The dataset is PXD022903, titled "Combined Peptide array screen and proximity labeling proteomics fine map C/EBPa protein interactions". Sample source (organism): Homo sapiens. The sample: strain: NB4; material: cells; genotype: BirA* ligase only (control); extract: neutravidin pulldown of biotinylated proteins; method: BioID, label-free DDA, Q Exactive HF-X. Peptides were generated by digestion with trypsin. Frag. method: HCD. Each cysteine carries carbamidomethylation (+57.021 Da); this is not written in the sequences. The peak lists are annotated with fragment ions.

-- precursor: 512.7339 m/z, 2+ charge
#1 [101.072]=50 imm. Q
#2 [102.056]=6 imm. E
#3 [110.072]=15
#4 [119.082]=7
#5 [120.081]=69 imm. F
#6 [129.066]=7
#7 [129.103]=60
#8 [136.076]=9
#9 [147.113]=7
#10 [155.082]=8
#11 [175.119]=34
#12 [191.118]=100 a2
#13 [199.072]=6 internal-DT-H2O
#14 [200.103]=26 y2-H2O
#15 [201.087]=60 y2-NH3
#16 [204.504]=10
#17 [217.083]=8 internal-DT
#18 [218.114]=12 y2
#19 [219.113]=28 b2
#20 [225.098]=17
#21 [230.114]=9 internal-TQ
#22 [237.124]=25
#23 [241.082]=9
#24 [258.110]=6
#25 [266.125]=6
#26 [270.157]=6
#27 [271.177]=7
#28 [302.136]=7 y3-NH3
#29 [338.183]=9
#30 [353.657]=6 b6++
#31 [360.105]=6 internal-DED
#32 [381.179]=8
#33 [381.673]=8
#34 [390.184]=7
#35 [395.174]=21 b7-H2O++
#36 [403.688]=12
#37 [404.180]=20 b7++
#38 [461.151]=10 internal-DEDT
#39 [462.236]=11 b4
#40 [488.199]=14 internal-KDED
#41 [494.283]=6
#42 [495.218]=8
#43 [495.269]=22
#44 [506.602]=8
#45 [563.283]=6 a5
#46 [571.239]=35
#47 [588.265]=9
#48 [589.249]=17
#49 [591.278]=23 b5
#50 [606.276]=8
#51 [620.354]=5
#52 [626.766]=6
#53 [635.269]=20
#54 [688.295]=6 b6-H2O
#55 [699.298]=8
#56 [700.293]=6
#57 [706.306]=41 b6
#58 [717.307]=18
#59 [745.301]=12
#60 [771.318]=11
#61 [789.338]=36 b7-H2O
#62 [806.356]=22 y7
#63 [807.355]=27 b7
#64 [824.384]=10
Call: AFKDEDTQA
ID confidence: 98%
Formula: C43H65N11O18; Intensity explained: 57%; Bond coverage: 5 of 8; Species: Gallus gallus; Measured neutral mass: 1023.453 Da; Termini: one end was not made by the enzyme; Stretches of unproven order: A1-F2, K3-D4, Q8-A9